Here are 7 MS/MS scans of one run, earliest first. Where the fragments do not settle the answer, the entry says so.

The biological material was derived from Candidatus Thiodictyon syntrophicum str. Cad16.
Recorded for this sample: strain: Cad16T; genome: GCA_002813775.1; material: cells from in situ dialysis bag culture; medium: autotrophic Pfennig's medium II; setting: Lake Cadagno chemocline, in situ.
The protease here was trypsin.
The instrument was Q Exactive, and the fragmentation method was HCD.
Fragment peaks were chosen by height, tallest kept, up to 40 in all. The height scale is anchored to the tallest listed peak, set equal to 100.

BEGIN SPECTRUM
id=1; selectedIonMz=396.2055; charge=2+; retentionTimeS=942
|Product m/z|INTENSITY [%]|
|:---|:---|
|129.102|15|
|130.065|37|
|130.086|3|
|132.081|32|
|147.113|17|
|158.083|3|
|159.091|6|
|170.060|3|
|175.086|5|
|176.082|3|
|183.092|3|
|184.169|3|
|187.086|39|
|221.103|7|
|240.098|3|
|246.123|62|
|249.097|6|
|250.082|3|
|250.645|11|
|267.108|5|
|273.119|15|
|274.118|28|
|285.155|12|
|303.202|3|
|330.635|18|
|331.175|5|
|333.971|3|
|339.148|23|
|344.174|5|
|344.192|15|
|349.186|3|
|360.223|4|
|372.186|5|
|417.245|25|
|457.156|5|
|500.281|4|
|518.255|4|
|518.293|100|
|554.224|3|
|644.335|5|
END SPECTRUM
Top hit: unassigned

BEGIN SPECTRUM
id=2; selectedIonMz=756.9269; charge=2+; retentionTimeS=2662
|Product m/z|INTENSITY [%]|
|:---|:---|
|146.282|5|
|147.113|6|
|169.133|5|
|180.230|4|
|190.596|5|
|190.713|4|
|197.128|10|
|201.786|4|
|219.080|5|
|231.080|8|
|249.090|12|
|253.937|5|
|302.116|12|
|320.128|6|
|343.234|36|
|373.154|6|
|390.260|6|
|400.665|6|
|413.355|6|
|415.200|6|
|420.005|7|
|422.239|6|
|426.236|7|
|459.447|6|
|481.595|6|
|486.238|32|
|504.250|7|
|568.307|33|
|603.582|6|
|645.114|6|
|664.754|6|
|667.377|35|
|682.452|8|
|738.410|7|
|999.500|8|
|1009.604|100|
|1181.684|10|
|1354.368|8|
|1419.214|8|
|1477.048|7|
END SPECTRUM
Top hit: LAM(ox)TAPVTQAAVPVK, 0.90
Peak assignments:
y1: 147.113
y3: 343.234
y10: 1009.604
y12: 1181.684
b5: 504.250
b4-H2O: 415.200
b5-H2O: 486.238
int(PV-CO): 169.133
int(PV): 197.128
int(AM(ox)): 219.080
int(M(ox)T-H2O): 231.080
int(M(ox)T): 249.090
int(AM(ox)T-H2O): 302.116
int(AM(ox)T): 320.128
int(PVTQ): 426.236
int(PVTQAA): 568.307

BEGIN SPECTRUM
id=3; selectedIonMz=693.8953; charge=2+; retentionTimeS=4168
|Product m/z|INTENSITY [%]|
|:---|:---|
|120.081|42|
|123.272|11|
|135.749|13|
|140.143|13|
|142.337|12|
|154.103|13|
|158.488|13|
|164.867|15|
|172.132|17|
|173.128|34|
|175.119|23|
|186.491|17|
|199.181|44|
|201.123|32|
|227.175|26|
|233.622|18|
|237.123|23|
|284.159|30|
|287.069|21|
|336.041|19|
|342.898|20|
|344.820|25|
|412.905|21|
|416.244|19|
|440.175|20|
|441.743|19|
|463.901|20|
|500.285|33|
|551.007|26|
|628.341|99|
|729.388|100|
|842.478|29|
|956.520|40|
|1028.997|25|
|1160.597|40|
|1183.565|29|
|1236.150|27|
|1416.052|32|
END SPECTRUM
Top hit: IIGFNITPEQVR, 0.90
Peak assignments:
y1: 175.119
y5: 628.341
y6: 729.388
y7: 842.478
y8: 956.520
y10: 1160.597
b2: 227.175
a2: 199.181
immonium F: 120.081

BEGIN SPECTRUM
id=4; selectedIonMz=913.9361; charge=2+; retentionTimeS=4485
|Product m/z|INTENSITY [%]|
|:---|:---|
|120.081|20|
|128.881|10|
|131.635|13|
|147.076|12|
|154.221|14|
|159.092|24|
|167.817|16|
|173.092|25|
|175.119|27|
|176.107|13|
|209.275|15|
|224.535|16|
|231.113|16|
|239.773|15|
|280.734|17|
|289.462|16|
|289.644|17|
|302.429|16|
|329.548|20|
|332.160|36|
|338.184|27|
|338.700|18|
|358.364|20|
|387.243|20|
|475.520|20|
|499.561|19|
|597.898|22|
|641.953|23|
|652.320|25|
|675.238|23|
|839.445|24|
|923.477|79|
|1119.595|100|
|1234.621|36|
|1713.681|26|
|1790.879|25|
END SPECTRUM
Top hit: FTTAGDDPVGTIQWYR, 0.90
Peak assignments:
y1: 175.119
y2: 338.184
y4: 652.320
y7: 923.477
y9: 1119.595
y10: 1234.621
b2-H2O: 231.113
b3-H2O: 332.160
int(TA): 173.092
immonium F: 120.081
immonium W: 159.092

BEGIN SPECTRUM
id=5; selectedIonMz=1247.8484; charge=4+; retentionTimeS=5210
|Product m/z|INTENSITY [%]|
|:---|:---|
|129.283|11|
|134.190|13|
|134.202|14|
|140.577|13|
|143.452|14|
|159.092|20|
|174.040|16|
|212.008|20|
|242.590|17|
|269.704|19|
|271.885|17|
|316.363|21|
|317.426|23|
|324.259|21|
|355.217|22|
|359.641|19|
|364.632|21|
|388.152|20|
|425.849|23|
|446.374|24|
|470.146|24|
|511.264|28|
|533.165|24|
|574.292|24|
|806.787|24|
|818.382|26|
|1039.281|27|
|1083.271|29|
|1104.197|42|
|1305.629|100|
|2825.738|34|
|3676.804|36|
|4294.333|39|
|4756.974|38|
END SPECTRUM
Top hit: not identified

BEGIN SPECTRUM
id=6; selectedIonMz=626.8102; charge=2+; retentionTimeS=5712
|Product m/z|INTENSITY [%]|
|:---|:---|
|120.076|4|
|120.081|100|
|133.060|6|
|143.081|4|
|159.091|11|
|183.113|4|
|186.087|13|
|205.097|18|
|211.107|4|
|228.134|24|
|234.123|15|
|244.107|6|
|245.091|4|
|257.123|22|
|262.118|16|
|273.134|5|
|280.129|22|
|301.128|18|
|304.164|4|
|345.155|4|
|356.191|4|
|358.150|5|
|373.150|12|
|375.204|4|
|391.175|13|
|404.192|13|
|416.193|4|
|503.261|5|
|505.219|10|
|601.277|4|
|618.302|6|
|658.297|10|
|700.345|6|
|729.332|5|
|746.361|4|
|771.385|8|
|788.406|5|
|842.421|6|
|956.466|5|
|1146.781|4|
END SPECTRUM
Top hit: INWGFVAANFGG, 0.90
Peak assignments:
y2: 133.060
y3: 280.129
b2: 228.134
b5: 618.302
b7: 788.406
y3-H2O: 262.118
b2-NH3: 211.107
b5-NH3: 601.277
b6-NH3: 700.345
b7-NH3: 771.385
b8-NH3: 842.421
b9-NH3: 956.466
int(AA): 143.081
int(AN): 186.087
int(GF): 205.097
int(WG): 244.107
int(AAN): 257.123
int(NW-CO): 273.134
int(NW): 301.128
int(GFV): 304.164
int(VAAN): 356.191
int(NWG): 358.150
int(GFVA): 375.204
int(WGF): 391.175
int(AANF): 404.192
int(NWGF): 505.219
immonium F: 120.081
immonium W: 159.091

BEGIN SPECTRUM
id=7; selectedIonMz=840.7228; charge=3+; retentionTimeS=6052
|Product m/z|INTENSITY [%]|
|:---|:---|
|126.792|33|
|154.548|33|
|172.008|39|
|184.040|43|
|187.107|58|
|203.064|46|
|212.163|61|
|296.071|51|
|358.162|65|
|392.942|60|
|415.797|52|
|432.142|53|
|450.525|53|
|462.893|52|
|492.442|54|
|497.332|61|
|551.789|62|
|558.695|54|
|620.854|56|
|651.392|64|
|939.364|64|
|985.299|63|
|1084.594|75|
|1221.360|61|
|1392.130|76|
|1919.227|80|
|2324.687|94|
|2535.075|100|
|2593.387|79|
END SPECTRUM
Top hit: no confident match